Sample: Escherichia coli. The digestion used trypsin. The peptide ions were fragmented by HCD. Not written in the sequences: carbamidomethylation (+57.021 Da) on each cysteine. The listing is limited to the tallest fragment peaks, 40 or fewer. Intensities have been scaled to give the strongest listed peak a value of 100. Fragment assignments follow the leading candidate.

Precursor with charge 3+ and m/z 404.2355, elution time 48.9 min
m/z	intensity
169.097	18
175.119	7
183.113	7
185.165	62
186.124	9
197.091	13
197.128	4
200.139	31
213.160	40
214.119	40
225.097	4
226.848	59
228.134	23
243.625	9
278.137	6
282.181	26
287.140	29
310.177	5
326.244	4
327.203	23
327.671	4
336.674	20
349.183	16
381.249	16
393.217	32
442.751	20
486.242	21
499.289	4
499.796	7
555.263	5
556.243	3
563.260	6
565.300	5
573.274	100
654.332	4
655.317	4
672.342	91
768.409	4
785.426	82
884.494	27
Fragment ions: 175.119: y1; 349.183: y3; 486.242: y4; 243.625: y4²⁺; 573.274: y5; 287.140: y5²⁺; 672.342: y6; 336.674: y6²⁺; 785.426: y7; 393.217: y7²⁺; 884.494: y8; 442.751: y8²⁺; 499.289: y9²⁺; 214.119: b2; 327.203: b3; 555.263: y5-H2O; 556.243: y5-NH3; 278.137: y5-H2O²⁺; 654.332: y6-H2O; 655.317: y6-NH3; 327.671: y6-H2O²⁺; 197.091: b2-NH3; 310.177: b3-NH3; 186.124: a2; 185.165: internal LV-CO; 200.139: internal NL-CO; 213.160: internal LV; 225.097: internal SH; 228.134: internal NL; 326.244: internal LVI
Proposed sequence: VNLVIVSHSSR
Chance of being right: 99%
Elemental formula: C52H91N17O16 | Mass error: +1.4 ppm | Share of listed intensity explained: 83% | Source protein: PEP-dependent dihydroxyacetone kinase, phosphoryl donor subunit DhaM (dhaM, P37349) | Location: 2-12 | Taxon: Escherichia coli | Order taken from the database: V1-N2